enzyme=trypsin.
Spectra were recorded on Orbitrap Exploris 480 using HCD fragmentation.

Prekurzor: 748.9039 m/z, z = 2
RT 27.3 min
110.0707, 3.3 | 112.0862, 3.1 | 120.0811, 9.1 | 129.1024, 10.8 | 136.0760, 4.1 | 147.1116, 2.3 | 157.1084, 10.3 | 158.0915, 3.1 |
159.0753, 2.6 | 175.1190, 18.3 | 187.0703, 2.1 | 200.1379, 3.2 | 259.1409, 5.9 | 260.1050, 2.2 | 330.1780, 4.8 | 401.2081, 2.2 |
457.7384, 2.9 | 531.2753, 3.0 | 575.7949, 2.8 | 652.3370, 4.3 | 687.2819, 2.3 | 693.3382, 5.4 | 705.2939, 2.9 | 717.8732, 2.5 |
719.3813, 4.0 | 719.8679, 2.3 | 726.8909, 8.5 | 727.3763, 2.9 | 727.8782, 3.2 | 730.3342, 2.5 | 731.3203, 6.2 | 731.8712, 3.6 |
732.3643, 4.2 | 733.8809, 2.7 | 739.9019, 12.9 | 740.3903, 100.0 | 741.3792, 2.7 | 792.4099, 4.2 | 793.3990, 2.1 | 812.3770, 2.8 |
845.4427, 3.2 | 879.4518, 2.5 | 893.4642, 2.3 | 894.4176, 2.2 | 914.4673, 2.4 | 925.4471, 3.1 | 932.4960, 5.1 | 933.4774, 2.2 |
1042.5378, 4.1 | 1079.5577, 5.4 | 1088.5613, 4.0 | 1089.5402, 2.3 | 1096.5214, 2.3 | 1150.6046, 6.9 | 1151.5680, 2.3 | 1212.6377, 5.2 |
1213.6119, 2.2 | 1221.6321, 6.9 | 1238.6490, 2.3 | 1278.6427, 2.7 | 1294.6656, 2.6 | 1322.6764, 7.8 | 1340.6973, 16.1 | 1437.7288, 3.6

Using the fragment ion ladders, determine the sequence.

Precursor at m/z 748.9039 and 2+, hence neutral mass 1495.793 Da.

The y series goes from the C-terminus, and its starting value is water plus a proton (19.018):
y1 175.1190: +156.1012 = R
y ion 652.3370: +477.2180 = an unresolved gap
y ion 879.4518: +227.1148 = a gap that could be L/I + N, or Q + V
y ion 1212.6377: +333.1859 = an unresolved gap
y ion 1340.6973: +128.0596 = Q
Delta mass, final y ion to intact peptide (MH+): 156.10 = R

b series, read from the N-terminus, starting from a proton (1.007):
b ion 732.3643: +731.3570 = an unresolved gap
b ion 932.4960: +200.1317 = a gap that could be L/I + S, or T + V
b ion 1079.5577: +147.0617 = F
b ion 1150.6046: +71.0469 = A
b ion 1221.6321: +71.0275 = A
b ion 1322.6764: +101.0443 = T
Gap from the last b ion to MH+ - H2O: 156.11 = R

The complement of y 879.4518 lies 114.01 from b 732.3643: N
The complement of y 652.3370 lies 113.11 from b 732.3643: L/I
The complement of y 652.3370 lies 87.03 from b 932.4960: S

Combined: RQ[333.1859]NLSFAATR. These steps give only the mass of each gap. Read L as L or I.

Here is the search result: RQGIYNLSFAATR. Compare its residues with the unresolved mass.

GIY accounts for the 333.1859 gap (calc. 333.169).
Total: 1495.790 Da calculated, 1495.793 Da from the precursor.

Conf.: 99%
Interpreted peaks: y1 at 175.1190, y6 at 652.3370, y8 at 879.4518, y9 at 1042.5378, y11 at 1212.6377, y12 at 1340.6973, b6 at 732.3643, b8 at 932.4960, b9 at 1079.5577, b10 at 1150.6046, b10²⁺ at 575.7949, b11 at 1221.6321, b12 at 1322.6764, y1-H2O at 157.1084, y1-NH3 at 158.0915, y2-NH3 at 259.1409, y3-NH3 at 330.1780, y4-NH3 at 401.2081, b8-H2O at 914.4673, b8-H2O²⁺ at 457.7384, b9-H2O²⁺ at 531.2753, precursor-H2O²⁺ at 739.9019, precursor-NH3²⁺ at 740.3903, R-NH3 immonium at 112.0862, F immonium at 120.0811, Y immonium at 136.0760